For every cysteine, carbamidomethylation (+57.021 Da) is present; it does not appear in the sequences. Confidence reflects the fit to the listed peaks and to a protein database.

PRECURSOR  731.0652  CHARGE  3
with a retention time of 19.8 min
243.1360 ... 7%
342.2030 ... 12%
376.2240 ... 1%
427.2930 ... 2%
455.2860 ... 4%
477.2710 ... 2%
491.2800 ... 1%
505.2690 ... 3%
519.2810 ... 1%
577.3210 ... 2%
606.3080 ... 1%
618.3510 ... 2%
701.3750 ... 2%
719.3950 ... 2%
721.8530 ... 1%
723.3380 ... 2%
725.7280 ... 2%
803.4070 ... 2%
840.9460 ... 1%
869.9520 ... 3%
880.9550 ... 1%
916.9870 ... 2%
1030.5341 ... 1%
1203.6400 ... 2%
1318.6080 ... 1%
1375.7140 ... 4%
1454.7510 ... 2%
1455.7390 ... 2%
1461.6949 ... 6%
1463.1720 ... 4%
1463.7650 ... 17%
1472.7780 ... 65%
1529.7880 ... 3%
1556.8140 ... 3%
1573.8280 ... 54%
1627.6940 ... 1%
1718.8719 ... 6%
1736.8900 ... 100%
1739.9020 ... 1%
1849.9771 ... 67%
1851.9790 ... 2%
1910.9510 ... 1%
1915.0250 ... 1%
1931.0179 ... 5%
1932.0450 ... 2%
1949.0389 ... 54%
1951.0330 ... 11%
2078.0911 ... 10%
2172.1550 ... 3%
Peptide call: IEVLYTPTAMIRPEPAHPR
Reliability: very strong
Not ruled out: none in contention
Elemental formula: C99H159N27O27S | Calculated monoisotopic mass: 2190.1619 Da | Error: +5.4 ppm | Explained intensity: 85% | Bonds covered: 10 of 18 | Organism: Mus musculus | Precursor neutral mass: 2190.174 Da
Fragment ions: y5 (577.3210), y7 (803.4070), y10 (1203.6400), y12 (1375.7140), y13 (1472.7780), y14 (1573.8280), y15 (1736.8900), y16 (1849.9771), y17 (1949.0389), y18 (2078.0911), b2 (243.1360), b3 (342.2030), b4 (455.2860), b5 (618.3510), b6 (719.3950), y13-NH3 (1455.7390), y14-NH3 (1556.8140), y15-H2O (1718.8719), y16-NH3 2+ (916.9870), y17-H2O (1931.0179), y18-H2O 2+ (1030.5341), a4 (427.2930), internal VLY (376.2240), internal VLYT (477.2710), internal EVLY (505.2690)

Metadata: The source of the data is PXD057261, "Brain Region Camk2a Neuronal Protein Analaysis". The sample was sourced from Mus musculus. The sample: extract: BONCAT-labelled protein enrichment (DBCO beads). Cleavage enzyme: trypsin. Mass spectrometer: timsTOF Pro.